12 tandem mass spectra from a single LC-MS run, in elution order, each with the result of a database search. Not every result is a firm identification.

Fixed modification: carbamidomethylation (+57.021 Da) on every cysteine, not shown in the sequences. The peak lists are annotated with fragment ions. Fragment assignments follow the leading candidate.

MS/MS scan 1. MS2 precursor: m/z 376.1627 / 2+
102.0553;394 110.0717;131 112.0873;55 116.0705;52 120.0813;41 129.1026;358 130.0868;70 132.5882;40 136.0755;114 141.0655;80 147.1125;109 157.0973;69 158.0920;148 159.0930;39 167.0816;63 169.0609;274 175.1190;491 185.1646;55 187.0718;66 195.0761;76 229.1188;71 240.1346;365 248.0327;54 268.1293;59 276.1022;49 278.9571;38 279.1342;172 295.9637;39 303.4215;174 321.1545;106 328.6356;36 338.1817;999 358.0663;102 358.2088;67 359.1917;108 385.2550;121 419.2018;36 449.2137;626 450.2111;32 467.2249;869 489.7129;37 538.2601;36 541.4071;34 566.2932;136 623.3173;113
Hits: no peptide assigned

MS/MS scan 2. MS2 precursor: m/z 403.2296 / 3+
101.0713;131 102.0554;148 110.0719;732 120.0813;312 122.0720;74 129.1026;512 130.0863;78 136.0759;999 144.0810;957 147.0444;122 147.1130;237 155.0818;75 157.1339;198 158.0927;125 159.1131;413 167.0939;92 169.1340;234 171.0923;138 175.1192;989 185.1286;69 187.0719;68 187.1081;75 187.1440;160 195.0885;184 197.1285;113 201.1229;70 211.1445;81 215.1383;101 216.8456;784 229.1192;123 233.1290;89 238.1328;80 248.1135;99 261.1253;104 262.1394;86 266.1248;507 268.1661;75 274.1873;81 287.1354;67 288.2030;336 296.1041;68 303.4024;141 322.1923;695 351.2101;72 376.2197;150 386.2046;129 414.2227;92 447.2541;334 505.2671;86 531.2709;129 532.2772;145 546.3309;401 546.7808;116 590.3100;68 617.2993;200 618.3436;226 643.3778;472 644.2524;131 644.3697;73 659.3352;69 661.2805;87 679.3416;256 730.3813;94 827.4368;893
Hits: no confident match

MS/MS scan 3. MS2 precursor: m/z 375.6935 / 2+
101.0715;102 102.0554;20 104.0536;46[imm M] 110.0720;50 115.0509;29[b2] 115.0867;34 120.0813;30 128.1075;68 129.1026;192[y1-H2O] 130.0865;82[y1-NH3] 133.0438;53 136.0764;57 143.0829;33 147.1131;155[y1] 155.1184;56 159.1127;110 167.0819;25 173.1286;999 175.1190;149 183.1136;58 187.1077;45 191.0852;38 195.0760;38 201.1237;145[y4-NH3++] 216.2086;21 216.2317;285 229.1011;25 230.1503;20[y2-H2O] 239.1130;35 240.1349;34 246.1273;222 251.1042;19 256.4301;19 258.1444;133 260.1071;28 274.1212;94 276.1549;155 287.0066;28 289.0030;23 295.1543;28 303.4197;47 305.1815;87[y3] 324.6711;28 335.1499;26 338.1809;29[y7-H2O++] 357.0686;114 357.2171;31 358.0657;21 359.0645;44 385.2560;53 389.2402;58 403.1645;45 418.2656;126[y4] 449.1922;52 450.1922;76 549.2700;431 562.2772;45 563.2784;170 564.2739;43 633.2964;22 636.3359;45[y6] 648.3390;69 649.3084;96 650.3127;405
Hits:
* GGSMLGTK: favoured, 65%

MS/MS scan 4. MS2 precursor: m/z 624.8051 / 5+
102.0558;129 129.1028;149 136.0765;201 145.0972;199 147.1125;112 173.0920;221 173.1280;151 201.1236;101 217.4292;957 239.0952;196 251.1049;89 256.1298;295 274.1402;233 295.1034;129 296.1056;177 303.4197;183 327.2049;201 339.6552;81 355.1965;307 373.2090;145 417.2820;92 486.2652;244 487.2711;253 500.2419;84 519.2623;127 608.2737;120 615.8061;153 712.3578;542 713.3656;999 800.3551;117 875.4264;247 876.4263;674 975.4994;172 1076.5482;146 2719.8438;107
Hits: unknown

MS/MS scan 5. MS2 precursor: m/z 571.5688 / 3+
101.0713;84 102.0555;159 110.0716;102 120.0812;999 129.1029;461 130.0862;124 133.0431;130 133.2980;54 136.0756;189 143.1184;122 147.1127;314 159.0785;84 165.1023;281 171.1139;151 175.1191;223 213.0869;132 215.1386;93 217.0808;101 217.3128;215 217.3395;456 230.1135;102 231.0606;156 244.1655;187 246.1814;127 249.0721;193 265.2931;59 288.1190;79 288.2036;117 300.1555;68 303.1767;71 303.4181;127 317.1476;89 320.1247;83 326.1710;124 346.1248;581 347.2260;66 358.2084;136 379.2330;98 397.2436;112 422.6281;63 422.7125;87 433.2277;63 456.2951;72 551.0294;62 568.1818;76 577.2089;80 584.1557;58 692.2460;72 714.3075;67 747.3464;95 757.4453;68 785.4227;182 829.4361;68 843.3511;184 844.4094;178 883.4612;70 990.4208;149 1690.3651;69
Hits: none found

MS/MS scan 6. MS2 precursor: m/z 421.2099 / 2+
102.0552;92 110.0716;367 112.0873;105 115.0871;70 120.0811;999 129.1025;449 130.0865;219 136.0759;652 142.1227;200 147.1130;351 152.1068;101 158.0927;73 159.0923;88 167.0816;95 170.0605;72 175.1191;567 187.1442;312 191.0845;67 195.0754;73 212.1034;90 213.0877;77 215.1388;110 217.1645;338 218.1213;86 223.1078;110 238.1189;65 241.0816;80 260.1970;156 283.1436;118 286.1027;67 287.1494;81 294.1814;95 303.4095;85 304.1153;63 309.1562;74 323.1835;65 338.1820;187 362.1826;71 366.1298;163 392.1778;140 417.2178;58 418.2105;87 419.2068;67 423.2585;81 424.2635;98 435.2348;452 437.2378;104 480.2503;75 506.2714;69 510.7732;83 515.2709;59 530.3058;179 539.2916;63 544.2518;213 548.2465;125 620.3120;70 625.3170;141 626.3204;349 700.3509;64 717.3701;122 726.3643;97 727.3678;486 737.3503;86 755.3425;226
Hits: unidentified

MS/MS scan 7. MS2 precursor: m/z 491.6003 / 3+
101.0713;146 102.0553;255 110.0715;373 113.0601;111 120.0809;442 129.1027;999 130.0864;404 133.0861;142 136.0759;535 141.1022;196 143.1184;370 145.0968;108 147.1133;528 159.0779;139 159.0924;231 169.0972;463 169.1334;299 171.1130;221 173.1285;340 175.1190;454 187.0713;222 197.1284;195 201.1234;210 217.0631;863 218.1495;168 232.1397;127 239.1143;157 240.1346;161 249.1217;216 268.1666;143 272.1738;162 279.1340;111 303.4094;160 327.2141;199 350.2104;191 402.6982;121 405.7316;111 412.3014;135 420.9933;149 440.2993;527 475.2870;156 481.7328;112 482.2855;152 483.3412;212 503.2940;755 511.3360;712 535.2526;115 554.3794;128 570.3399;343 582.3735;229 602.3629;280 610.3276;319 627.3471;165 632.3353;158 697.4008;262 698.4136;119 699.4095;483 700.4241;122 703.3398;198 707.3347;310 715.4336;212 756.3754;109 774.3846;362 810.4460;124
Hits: unidentified

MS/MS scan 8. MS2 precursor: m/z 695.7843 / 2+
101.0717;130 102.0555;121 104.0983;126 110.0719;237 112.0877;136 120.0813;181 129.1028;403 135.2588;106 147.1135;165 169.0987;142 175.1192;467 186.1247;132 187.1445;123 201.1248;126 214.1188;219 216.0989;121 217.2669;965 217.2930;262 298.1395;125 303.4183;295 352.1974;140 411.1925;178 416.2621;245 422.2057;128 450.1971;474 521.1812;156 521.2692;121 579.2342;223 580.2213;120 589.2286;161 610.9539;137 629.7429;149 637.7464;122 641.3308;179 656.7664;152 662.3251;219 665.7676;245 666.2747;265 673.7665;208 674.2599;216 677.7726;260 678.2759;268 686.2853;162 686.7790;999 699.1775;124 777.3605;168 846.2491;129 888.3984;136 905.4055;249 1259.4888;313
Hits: no peptide assigned

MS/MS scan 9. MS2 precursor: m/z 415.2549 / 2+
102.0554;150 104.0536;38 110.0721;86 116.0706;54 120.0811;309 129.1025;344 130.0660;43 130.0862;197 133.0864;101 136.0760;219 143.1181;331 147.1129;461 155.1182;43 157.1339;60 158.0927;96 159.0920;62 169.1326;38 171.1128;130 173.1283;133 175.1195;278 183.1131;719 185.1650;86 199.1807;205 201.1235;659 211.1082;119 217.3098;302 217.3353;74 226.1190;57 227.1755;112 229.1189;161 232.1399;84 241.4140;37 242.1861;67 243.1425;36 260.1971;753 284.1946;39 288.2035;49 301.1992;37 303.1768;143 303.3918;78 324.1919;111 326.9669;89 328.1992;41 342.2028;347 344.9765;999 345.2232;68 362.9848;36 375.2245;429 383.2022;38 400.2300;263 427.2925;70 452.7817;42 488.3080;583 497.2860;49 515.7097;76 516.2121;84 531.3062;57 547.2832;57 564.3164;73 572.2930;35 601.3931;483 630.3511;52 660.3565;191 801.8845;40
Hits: not identified

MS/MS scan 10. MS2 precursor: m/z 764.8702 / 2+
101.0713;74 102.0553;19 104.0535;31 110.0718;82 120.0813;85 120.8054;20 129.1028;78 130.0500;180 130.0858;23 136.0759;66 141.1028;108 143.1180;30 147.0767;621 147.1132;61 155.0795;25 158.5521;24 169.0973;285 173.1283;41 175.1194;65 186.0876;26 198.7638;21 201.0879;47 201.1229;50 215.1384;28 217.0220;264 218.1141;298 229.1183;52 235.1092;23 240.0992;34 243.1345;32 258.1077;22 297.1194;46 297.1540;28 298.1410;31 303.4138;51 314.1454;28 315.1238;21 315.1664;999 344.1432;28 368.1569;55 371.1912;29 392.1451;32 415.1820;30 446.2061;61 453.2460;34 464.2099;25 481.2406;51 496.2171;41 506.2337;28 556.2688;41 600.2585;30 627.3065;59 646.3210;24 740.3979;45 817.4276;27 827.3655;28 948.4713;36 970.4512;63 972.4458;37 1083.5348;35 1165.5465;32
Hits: no peptide assigned

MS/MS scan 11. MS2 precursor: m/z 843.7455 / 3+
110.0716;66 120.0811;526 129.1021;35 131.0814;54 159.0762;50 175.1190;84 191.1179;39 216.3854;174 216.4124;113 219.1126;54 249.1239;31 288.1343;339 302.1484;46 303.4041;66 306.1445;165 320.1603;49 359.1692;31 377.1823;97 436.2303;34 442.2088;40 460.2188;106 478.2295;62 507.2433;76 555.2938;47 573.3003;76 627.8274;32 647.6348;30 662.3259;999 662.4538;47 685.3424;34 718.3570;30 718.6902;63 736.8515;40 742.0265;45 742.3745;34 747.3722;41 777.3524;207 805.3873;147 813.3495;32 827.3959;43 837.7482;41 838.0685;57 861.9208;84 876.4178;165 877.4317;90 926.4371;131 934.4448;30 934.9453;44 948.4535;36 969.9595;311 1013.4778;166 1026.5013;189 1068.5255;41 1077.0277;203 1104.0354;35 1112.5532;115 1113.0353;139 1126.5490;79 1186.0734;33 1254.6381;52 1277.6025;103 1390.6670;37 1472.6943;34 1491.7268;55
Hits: no reliable match

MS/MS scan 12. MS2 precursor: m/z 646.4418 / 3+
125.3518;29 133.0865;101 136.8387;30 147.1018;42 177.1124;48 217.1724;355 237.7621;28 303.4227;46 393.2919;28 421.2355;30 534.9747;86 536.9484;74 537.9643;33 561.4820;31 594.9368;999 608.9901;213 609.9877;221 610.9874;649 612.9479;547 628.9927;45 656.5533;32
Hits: unassigned

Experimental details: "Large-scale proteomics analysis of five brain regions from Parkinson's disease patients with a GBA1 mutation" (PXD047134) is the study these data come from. The sample under study is from Homo sapiens. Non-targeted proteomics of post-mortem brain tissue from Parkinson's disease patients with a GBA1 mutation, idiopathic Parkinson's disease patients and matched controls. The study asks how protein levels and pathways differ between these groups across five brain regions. Tissue lysed in 5% SDS, S-Trap digestion with trypsin, nanoUPLC C18 (T3 HSS) 150 min gradient, Q Exactive HFX, data-dependent acquisition Top20. Recorded for this sample: material: brain tissue; clinical group: idiopathic Parkinson's disease. Enzyme: trypsin. Fragmented by HCD.